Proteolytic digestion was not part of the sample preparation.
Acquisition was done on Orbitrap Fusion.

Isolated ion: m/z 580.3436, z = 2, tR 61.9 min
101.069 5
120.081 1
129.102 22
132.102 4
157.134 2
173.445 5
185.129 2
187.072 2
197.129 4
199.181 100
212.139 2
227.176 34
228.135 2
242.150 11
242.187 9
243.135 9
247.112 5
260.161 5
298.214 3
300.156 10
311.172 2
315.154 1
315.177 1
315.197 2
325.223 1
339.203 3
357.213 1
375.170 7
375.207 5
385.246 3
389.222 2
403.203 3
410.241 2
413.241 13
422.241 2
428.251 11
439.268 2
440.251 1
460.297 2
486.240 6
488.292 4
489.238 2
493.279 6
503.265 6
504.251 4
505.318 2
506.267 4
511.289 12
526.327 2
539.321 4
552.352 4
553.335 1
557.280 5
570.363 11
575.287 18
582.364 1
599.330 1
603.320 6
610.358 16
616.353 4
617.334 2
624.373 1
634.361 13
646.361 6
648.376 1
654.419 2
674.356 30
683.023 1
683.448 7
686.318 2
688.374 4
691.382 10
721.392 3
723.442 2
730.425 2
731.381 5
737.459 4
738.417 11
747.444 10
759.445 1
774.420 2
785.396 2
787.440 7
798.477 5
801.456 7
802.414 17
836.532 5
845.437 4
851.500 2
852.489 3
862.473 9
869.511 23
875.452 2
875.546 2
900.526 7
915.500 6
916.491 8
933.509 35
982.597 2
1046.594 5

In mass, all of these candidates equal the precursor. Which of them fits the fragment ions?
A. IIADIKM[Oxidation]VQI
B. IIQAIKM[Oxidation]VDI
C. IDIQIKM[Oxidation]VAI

The answer is IIADIKM[Oxidation]VQI, option A.

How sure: almost certain, 99%
Peaks accounted for: 132.102 -> y1 | 157.134 -> int(IA-CO) | 185.129 -> int(IA) | 187.072 -> int(AD) | 199.181 -> a2 | 227.176 -> b2 | 228.135 -> int(VQ) | 242.150 -> y2-H2O | 242.187 -> int(IK) | 243.135 -> y2-NH3 | 247.112 -> int(M[Oxidation]V) | 260.161 -> y2 | 298.214 -> b3 | 300.156 -> int(IAD) | 357.213 -> int(DIK) | 375.170 -> int(M[Oxidation]VQ) | 375.207 -> int(KM[Oxidation]V) | 385.246 -> a4 | 389.222 -> int(IKM[Oxidation]) | 413.241 -> b4 | 428.251 -> int(ADIK) | 488.292 -> int(IKM[Oxidation]V) | 489.238 -> y4-NH3 | 503.265 -> int(KM[Oxidation]VQ) | 504.251 -> int(DIKM[Oxidation]) | 506.267 -> y4 | 526.327 -> b5 | 570.363 -> y5-CH4SO | 617.334 -> y5-NH3 | 634.361 -> y5 | 654.419 -> b6 | 683.448 -> y6-CH4SO | 730.425 -> y6-NH3 | 737.459 -> b7-CH4SO | 747.444 -> y6 | 798.477 -> y7-CH4SO | 801.456 -> b7 | 836.532 -> b8-CH4SO | 862.473 -> y7 | 869.511 -> y8-CH4SO | 900.526 -> b8 | 915.500 -> y8-H2O | 916.491 -> y8-NH3 | 933.509 -> y8 | 982.597 -> y9-CH4SO | 1046.594 -> y9